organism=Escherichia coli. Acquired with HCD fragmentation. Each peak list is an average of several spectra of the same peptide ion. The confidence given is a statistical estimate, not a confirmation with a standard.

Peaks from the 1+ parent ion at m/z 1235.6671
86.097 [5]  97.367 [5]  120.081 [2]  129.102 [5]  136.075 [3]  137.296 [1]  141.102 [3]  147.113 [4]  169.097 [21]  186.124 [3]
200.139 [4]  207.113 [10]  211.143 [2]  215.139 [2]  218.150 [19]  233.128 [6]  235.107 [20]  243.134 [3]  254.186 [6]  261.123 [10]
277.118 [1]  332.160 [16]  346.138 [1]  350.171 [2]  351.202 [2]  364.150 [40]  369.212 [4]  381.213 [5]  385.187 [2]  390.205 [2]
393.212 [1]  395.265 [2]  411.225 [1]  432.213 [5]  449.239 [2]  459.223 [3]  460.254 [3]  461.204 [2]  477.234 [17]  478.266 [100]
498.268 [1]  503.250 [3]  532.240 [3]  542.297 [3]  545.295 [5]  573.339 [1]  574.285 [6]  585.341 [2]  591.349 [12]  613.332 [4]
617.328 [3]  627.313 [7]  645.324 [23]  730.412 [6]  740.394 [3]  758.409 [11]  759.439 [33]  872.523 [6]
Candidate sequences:
- SFELPALPYAK (confident, 99%)
Protein: Superoxide dismutase [Fe] (sodB, P0AGD3); Position in protein: 2-12; Protein's organism: Escherichia coli; Order taken from the database: S1-F2
Fragment annotation:
86.097 [5] [immonium L/I]  97.367 [5] [n/a]  120.081 [2] [immonium F]  129.102 [5] [y1-H2O]  136.075 [3] [immonium Y]  137.296 [1] [n/a]  141.102 [3] [internal PA-CO]  147.113 [4] [y1]  169.097 [21] [internal PA]  186.124 [3] [n/a]
200.139 [4] [y2-H2O]  207.113 [10] [a2]  211.143 [2] [internal LP]  215.139 [2] [internal EL-CO]  218.150 [19] [y2]  233.128 [6] [internal PY-CO]  235.107 [20] [b2]  243.134 [3] [internal EL]  254.186 [6] [n/a]  261.123 [10] [internal PY]
277.118 [1] [internal FE]  332.160 [16] [internal PYA]  346.138 [1] [n/a]  350.171 [2] [n/a]  351.202 [2] [n/a]  364.150 [40] [b3]  369.212 [4] [n/a]  381.213 [5] [y3]  385.187 [2] [n/a]  390.205 [2] [internal FEL]
393.212 [1] [n/a]  395.265 [2] [internal LPAL]  411.225 [1] [internal ELPA]  432.213 [5] [n/a]  449.239 [2] [a4]  459.223 [3] [n/a]  460.254 [3] [y4-H2O]  461.204 [2] [n/a]  477.234 [17] [b4]  478.266 [100] [y4]
498.268 [1] [n/a]  503.250 [3] [n/a]  532.240 [3] [n/a]  542.297 [3] [internal PALPY]  545.295 [5] [n/a]  573.339 [1] [n/a]  574.285 [6] [b5]  585.341 [2] [n/a]  591.349 [12] [y5]  613.332 [4] [internal PALPYA]
617.328 [3] [a6]  627.313 [7] [b6-H2O]  645.324 [23] [b6]  730.412 [6] [a7]  740.394 [3] [b7-H2O]  758.409 [11] [b7]  759.439 [33] [y7]  872.523 [6] [y8]